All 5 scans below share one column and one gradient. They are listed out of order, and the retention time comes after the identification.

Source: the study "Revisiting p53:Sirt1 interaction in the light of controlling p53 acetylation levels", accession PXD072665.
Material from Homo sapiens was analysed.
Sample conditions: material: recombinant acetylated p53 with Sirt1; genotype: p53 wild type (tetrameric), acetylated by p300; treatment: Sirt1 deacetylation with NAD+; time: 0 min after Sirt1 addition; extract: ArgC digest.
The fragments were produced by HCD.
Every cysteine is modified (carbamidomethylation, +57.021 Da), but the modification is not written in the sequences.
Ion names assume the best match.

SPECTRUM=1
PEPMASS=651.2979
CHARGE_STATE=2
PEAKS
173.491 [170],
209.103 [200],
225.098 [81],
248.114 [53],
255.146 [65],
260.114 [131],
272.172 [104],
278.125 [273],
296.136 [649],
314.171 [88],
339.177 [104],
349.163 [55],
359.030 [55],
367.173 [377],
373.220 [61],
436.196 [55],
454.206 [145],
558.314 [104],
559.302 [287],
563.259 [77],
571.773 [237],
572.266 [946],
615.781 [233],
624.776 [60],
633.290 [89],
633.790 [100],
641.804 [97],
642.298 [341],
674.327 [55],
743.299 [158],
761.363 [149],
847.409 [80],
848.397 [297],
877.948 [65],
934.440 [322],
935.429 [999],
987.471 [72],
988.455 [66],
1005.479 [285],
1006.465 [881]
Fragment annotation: y8 (935.429), y10²⁺ (572.266), y9 (1006.465), b3 (296.136), b4 (367.173), precursor-H2O²⁺ (642.298), y7 (848.397), y4 (559.302), b3-H2O (278.125), y11²⁺ (615.781), internal-HA (209.103), b8 (743.299), y6 (761.363), b5 (454.206), a4 (339.177), y2 (272.172), internal-SH (225.098), y10-H2O²⁺ (563.259), y9-H2O (988.455), y2-NH3 (255.146), y3 (373.220), y5 (674.327), b5-H2O (436.196), b4-H2O (349.163)
Peptide: ASHASSSDWTPR (confidence 99%)
RT: 39.8 min

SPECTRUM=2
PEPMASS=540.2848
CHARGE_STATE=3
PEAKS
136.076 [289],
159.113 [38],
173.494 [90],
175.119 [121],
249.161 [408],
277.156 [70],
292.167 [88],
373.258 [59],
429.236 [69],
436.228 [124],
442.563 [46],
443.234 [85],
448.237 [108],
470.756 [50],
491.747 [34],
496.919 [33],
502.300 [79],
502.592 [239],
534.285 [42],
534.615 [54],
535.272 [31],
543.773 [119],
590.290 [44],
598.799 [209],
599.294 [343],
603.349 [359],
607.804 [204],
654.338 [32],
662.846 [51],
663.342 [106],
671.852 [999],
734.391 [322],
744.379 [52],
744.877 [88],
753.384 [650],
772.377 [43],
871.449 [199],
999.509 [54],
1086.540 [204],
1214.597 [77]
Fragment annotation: y11²⁺ (671.852), y12²⁺ (753.384), a2 (249.161), y5 (603.349), y10-NH3²⁺ (599.294), y6 (734.391), imm. Y (136.076), y12³⁺ (502.592), y10-H2O²⁺ (598.799), y9 (1086.540), y10²⁺ (607.804), y7 (871.449), y7²⁺ (436.228), y1 (175.119), y9²⁺ (543.773), y11³⁺ (448.237), y11-NH3²⁺ (663.342), y12-H2O²⁺ iso1 (744.877), internal-YK (292.167), b7²⁺ (443.234), y4 (502.300), y10 (1214.597), b2 (277.156), internal-TEVV (429.236), y3 (373.258), y8 (999.509), precursor-NH3³⁺ (534.615), y12-H2O²⁺ (744.379), y11-H2O²⁺ (662.846), precursor-H2O³⁺ (534.285), y8-NH3²⁺ (491.747)
Peptide: IYKQSQHMTEVVR (confidence 99%)
RT: 41.8 min

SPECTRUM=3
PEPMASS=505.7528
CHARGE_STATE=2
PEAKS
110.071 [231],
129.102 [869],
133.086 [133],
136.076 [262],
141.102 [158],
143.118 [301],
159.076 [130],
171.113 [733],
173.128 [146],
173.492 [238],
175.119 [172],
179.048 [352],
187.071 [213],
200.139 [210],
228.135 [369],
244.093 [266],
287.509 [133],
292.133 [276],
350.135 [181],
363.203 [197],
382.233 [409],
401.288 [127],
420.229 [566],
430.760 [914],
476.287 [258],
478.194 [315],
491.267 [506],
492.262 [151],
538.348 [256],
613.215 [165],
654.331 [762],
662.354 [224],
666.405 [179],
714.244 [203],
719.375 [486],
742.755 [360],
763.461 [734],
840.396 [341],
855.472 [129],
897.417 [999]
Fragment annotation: y8 (897.417), y5 (654.331), b2 (171.113), y3 (420.229), y4 (491.267), b7 (719.375), b3 (228.135), y1 (179.048), y7 (840.396), a2 (143.118), y2 (292.133), internal-GGE (244.093), imm. Y (136.076), internal-YAKL (476.287), internal-GE (187.071), a3 (200.139), internal-YAK (363.203), internal-GEY (350.135), internal-GE-CO (159.076)
Peptide: LGGEYAKLC (confidence 99%)
RT: 47.8 min

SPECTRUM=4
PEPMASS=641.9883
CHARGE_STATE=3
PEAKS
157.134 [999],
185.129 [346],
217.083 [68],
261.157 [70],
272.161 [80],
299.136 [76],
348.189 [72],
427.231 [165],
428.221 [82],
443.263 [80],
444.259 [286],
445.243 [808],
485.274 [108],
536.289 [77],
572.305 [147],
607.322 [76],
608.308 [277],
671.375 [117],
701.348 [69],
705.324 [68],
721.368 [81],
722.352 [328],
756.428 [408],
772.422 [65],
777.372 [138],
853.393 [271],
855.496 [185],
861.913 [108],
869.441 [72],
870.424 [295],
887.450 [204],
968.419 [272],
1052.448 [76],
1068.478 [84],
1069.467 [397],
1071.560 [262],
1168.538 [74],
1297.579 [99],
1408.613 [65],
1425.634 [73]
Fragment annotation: a2 (157.134), y4 (445.243), b7 (756.428), y9 (1069.467), b2 (185.129), y6 (722.352), y15²⁺ (870.424), y5 (608.308), y8 (968.419), y7 (853.393), b8 (855.496), y4-H2O (427.231), y13²⁺ (777.372), y15-NH3²⁺ (861.913), internal-VKQE (485.274), y11 (1297.579), y4-NH3 (428.221), internal-SVKQ (443.263), b3 (272.161), b10²⁺ (536.289), internal-PSN (299.136), y9-NH3 (1052.448), y10 (1168.538), y12 (1425.634), y3 (348.189), y2 (261.157), internal-TD (217.083), y6-NH3 (705.324), y12-NH3 (1408.613)
Peptide: AISVKQEVTDMNYPSNK (confidence 99%)
RT: 49.5 min

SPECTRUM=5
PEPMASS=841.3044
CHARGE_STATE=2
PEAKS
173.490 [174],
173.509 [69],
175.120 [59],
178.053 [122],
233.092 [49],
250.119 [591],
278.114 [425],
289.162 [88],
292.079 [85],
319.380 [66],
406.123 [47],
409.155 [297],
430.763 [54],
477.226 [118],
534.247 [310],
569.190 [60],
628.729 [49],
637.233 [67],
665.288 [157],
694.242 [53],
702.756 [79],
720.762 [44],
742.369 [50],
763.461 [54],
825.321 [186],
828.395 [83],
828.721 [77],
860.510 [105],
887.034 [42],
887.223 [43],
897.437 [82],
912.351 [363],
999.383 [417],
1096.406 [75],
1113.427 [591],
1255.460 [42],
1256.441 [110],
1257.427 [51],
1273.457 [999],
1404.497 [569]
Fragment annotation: y11 (1273.457), a2 (250.119), y10 (1113.427), y12 (1404.497), b2 (278.114), y9 (999.383), y8 (912.351), y5 (534.247), b3 (409.155), y7 (825.321), y6 (665.288), y4 (477.226), y11-NH3 (1256.441), y2 (289.162), internal-MC (292.079), y12²⁺ (702.756), y10-NH3 (1096.406), y11²⁺ (637.233), b4 (569.190), y1 (175.120), y12-NH3²⁺ (694.242), internal-MCN (406.123)
Peptide: NYMCNSSCMGGMNR (confidence 99%)
RT: 46.0 min